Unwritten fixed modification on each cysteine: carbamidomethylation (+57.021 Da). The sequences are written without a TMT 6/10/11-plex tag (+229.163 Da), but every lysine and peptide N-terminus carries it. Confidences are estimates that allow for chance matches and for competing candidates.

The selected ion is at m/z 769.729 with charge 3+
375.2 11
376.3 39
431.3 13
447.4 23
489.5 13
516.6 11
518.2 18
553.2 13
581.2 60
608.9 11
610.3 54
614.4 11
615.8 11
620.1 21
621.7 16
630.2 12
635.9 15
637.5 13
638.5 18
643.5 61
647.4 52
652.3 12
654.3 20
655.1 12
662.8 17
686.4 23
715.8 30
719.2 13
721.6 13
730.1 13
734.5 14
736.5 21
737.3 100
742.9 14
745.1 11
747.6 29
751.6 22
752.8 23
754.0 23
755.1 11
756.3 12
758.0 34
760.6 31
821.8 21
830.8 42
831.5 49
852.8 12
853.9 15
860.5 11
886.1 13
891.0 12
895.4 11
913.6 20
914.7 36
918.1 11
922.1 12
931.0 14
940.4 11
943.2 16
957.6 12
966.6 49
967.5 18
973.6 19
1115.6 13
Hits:
* ETPENLSN(+0.98)GTSSNVEAAK, 0.95
PTMs: deamidation on N8
Molecular formula: C90[13C]8H161N23[15N]2O38
Matched intensity: 25%
Species: Homo sapiens
Assignments:
* 376.3 = y1
* 447.4 = y2
* 647.4 = y4
* 860.5 = y6
* 654.3 = y11^2+
* 686.4 = b4
* 913.6 = b6
* 1115.6 = b8
* 637.5 = b10^2+
* 830.8 = b14^2+
* 931.0 = b16^2+
* 966.6 = b17^2+
* 518.2 = y3 or y8^2+
* 895.4 = b15^2+ or b6-H2O

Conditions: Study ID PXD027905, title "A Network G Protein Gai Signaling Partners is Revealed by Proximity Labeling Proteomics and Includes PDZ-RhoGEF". The sample is from Homo sapiens. Protease for the digest: trypsin. Setup: Orbitrap Fusion, CID. The fragment scans are low resolution (about ±0.5 m/z).